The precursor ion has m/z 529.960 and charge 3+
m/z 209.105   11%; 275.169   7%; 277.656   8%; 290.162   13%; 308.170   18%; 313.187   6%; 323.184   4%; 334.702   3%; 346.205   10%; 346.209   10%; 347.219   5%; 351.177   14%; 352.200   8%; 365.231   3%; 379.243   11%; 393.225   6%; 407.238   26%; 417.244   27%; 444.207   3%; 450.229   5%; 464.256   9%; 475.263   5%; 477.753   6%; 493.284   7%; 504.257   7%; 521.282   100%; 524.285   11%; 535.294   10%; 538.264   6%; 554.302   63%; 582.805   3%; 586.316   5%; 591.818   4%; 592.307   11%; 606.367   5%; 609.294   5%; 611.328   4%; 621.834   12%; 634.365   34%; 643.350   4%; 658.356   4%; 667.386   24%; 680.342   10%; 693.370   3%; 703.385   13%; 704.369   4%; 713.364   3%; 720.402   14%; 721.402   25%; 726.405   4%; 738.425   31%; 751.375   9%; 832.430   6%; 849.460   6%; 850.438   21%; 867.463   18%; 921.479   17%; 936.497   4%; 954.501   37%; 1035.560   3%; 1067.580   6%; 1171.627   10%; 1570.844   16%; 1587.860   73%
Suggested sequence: HAVVNISEAIHAAAGK
Confidence: 99%
PTMs: none
Chemical formula: C69H114N22O21
Explained intensity: 82%
Bond coverage: 12 of 15
Protein: Beta-ketoacyl-[acyl-carrier-protein] synthase III (fabH, Q9A8I4)
Protein's organism: Caulobacter vibrioides
Order not fixed by the main ion series: H1-A2, A14-K16
Interpreted peaks:
m/z 209.105   11% b2; 275.169   7% y3; 277.656   8% y6 2+; 290.162   13% b3-H2O; 308.170   18% b3; 313.187   6% internal VVN; 323.184   4% ?; 334.702   3% ?; 346.205   10% ?; 346.209   10% y4; 347.219   5% ?; 351.177   14% internal HAAA; 352.200   8% b7-H2O 2+; 365.231   3% ?; 379.243   11% a4; 393.225   6% internal AIHA; 407.238   26% b4; 417.244   27% y5; 444.207   3% internal NISE; 450.229   5% ?; 464.256   9% ?; 475.263   5% ?; 477.753   6% y10 2+; 493.284   7% a5; 504.257   7% b5-NH3; 521.282   100% b5; 524.285   11% precursor-NH3 3+; 535.294   10% ?; 538.264   6% ?; 554.302   63% y6; 582.805   3% y12-NH3 2+; 586.316   5% b11 2+; 591.818   4% ?; 592.307   11% ?; 606.367   5% a6; 609.294   5% ?; 611.328   4% ?; 621.834   12% b12 2+; 634.365   34% b6; 643.350   4% ?; 658.356   4% ?; 667.386   24% y7; 680.342   10% ?; 693.370   3% ?; 703.385   13% b7-H2O; 704.369   4% b7-NH3; 713.364   3% ?; 720.402   14% ?; 721.402   25% b7; 726.405   4% ?; 738.425   31% y8; 751.375   9% ?; 832.430   6% b8-H2O; 849.460   6% y9-H2O; 850.438   21% b8; 867.463   18% y9; 921.479   17% b9; 936.497   4% y10-H2O; 954.501   37% y10; 1035.560   3% ?; 1067.580   6% y11; 1171.627   10% b11; 1570.844   16% ?; 1587.860   73% precursor

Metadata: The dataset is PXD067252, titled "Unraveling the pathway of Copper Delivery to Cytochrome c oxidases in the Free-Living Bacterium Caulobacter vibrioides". Sample: Caulobacter vibrioides NA1000. Recorded for this sample: strain: NA1000; material: whole cells. Peptides were produced with trypsin as the protease. MS instrument: timsTOF Pro.